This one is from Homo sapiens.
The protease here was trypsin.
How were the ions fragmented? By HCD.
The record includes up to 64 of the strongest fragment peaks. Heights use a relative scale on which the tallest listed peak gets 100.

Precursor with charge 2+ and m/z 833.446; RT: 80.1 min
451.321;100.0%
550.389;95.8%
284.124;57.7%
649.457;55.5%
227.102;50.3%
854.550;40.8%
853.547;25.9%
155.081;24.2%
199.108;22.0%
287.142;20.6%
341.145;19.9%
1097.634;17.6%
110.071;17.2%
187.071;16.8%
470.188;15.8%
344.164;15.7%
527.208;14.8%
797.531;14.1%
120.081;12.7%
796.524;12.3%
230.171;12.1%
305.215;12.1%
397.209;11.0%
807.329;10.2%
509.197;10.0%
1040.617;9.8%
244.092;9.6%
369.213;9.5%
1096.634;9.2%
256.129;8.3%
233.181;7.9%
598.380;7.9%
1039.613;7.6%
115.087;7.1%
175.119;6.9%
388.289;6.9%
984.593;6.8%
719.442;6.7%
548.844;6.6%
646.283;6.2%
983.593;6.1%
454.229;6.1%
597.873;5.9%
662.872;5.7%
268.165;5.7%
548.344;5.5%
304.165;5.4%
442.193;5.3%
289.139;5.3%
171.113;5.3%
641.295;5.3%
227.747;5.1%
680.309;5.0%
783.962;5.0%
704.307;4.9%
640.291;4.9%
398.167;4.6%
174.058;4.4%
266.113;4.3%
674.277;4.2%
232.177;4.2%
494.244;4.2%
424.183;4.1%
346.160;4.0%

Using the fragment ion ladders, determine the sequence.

At charge 2+, a precursor m/z of 833.446 gives a neutral mass of 1664.877 Da.

y ions, from the C-terminus, starting at water plus a proton (19.018):
y1 451.321: +432.303 = K(+304.21)
y2 550.389: +99.068 = V
y3 649.457: +99.068 = V
y4 796.524: +147.067 = F
y5 853.547: +57.023 = G
y? 1039.613: +186.066 = perhaps W, or A + D, or E + G (order unknown)
y? 1096.634: +57.021 = G
From the last y ion up to MH+: 569.25 = an open gap

From the N-terminus, the b series, with one proton (1.007) as its origin:
b1 174.058: +173.051 = M with the terminal +42.01
b2 287.142: +113.084 = L/I
b3 344.164: +57.022 = G

The complement of y 1096.634 lies 226.09 from b 344.164: perhaps E + P (order unknown)

So far the sequence reads [+42.0106]-MLG(226.09 Da)G(186.066 Da)GFVVK[+304.2071], with masses in place of the unread parts. Each L may be isoleucine.

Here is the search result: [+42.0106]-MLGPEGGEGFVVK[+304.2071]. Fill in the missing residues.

226.09 = PE (calculated 226.095)
186.066 = GE (calculated 186.064)
The whole peptide comes to 1664.877 Da, against 1664.877 measured.

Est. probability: 99%
Fragment matches: 120.081 is imm F, 174.058 is b1, 244.092 is internal-EGG, 266.113 is internal-GPE-H2O, 268.165 is internal-LGP, 284.124 is internal-GPE, 287.142 is b2, 304.165 is internal-GFV, 305.215 is whole tag, 341.145 is internal-GPEG, 344.164 is b3, 397.209 is internal-LGPE, 451.321 is y1, 470.188 is internal-PEGGE, 527.208 is internal-PEGGEG, 550.389 is y2, 649.457 is y3, 796.524 is y4, 853.547 is y5, 1039.613 is y7, 1040.617 is y7 isotope, 1096.634 is y8